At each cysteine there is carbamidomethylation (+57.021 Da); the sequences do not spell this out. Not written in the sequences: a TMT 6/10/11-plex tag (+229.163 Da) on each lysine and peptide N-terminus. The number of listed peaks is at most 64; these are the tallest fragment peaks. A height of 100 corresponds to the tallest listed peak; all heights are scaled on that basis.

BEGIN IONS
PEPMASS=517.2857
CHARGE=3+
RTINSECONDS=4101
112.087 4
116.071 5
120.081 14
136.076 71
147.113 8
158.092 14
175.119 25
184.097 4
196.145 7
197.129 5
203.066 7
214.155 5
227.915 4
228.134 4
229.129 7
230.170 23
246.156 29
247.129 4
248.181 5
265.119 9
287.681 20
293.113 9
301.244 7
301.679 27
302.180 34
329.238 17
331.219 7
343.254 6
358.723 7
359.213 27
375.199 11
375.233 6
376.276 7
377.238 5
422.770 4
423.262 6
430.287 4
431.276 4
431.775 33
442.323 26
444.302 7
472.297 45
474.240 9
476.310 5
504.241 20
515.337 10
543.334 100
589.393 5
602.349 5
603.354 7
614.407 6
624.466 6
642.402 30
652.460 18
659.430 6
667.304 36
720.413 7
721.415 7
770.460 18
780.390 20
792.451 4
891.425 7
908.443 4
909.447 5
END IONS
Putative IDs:
1) ELAVQIYEEAR (prob. 99%)
PTMs: only the fixed ones
Elemental formula: C66[13C]4H113N16[15N]O22
Calculated mass: 1548.8351 Da
Precursor neutral mass: 1548.835 Da
Annotated peaks: immonium R-NH3 = 112.087 | immonium Y = 136.076 | y1-NH3 = 158.092 | y1 = 175.119 | int(VQ) = 228.134 | y2-NH3 = 229.129 | whole tag = 230.170 | y2 = 246.156 | int(YE-CO) = 265.119 | int(YE) = 293.113 | a1 = 331.219 | b1 = 359.213 | y3 = 375.199 | a2 = 444.302 | b2 = 472.297 | y4 = 504.241 | a3 = 515.337 | b3 = 543.334 | a4 = 614.407 | b4 = 642.402 | y5 = 667.304 | b5 = 770.460 | y6 = 780.390 | y7-NH3 = 891.425 | y7 = 908.443 | y7 isotope = 909.447

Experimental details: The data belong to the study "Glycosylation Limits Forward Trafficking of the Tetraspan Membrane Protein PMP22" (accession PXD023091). The sample comes from Homo sapiens. Conditions of this sample: strain: HEK293; material: cell lysate; treatment: anti-myc co-immunoprecipitation (PMP22 bait); extract: anti-myc immunoprecipitate; method: TMT 6-plex, MudPIT LC-MS/MS. For digestion, trypsin was used. Fragmentation technique: HCD.